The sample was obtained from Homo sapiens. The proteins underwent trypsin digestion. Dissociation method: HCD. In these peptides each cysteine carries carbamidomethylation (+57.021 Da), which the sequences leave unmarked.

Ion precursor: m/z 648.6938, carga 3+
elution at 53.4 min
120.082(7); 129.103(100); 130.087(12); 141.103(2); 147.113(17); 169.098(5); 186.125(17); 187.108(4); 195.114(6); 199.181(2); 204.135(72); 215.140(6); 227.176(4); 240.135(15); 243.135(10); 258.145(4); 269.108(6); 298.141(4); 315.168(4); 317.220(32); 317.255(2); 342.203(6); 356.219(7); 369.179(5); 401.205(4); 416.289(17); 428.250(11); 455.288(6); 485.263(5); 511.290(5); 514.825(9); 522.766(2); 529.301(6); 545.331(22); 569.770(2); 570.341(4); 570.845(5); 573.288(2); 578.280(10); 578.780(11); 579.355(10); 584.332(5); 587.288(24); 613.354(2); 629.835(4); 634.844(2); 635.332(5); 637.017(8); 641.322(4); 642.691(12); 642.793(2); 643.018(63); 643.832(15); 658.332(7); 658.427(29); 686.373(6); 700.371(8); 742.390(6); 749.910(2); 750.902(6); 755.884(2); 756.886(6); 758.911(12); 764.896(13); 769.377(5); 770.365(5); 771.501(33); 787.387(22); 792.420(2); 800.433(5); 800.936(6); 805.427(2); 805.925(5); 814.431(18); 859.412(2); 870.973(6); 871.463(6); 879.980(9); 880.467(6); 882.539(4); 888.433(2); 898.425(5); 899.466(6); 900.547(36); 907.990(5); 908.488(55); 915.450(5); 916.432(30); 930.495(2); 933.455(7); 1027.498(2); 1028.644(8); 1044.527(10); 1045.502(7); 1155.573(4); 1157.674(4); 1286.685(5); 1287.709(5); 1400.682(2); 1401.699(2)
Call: KGELTQ(+0.98)EEKELLEVIGK - secure
Modifications: deamidation on Q6 | Elemental formula: C85H146N20O31 | Theoretical neutral mass: 1943.0463 Da | Bonds covered: 15 of 16 | Protein match: Ankyrin repeat and MYND domain-containing protein 2 (ANKMY2, Q8IV38) | Location: 6-22 | Order not shown by the fragments: Q6-E7
Ion assignments: 129.103 [y1-H2O], 204.135 [y2], 643.018 [precursor-NH3+++], 908.488 [y16++], 900.547 [y8], 771.501 [y7], 317.220 [y3], 916.432 [b8], 587.288 [b10++], 545.331 [y5], 787.387 [b7], 814.431 [b14++], 416.289 [y4], 147.113 [y1], 186.125 [b2], 240.135 [int(EK-H2O)], 643.832 [b11++], 764.896 [b13++], 130.087 [y1-NH3], 642.691 [precursor-H2O+++], 758.911 [y13++], 578.780 [b10-NH3++], 428.250 [b4], 1044.527 [b9], 243.135 [int(EL)], 578.280 [b10-H2O++], 879.980 [y15++], 514.825 [y9++], 1028.644 [y9], 700.371 [b12++], 356.219 [int(ELL)], 529.301 [b5], 215.140 [int(LT)], 455.288 [int(LLEV)], 342.203 [int(LEV)], 871.463 [y15-NH3++], 870.973 [b15++], 169.098 [b2-NH3], 770.365 [b7-NH3], 570.845 [y10-H2O++ isotope], 898.425 [b8-H2O], 485.263 [int(ELLE)], 511.290 [b5-H2O], 769.377 [b7-H2O], 805.925 [b14-NH3++], 641.322 [b6-NH3], 227.176 [int(LL)], 187.108 [y2-NH3], 1157.674 [y10], 570.341 [y10-H2O++], 315.168 [b3], 882.539 [y8-H2O], 258.145 [int(EK)], 401.205 [int(GELT)], 298.141 [b3-NH3], 522.766 [b9++], 755.884 [b13-H2O++], 1027.498 [b9-NH3], 749.910 [y13-H2O++], 805.427 [b14-H2O++], 888.433 [a8], 199.181 [int(LL-CO)]